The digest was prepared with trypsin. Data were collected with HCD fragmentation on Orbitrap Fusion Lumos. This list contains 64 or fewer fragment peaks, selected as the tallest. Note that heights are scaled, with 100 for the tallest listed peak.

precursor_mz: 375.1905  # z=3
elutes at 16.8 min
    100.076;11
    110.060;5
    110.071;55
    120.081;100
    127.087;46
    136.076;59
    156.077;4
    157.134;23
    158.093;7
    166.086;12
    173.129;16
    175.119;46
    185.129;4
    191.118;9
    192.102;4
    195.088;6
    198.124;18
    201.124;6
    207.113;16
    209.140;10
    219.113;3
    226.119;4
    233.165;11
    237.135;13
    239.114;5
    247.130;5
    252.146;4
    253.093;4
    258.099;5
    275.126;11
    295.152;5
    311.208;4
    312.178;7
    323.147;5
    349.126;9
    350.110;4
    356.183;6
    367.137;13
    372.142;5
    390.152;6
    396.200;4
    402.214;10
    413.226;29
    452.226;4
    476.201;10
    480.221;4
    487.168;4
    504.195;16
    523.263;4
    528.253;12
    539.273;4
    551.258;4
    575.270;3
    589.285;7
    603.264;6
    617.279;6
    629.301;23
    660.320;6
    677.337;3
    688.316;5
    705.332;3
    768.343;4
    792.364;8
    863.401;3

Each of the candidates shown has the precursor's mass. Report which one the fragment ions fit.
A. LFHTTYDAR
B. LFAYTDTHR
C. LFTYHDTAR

B
Matched b and y ions by option: 2 for A, 7 for B and 2 for C.

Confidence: 99%
Identified fragments: 175.12 y1 | 312.18 y2 | 413.23 y3 | 528.25 y4 | 629.30 y5 | 792.36 y6 | 863.40 y7 | 158.09 y1-NH3 | 295.15 y2-NH3 | 396.20 y3-NH3 | 233.17 a2 | 191.12 FA-CO internal | 219.11 FA internal | 239.11 TH internal | 110.07 imm(H) | 120.08 imm(F) | 136.08 imm(Y)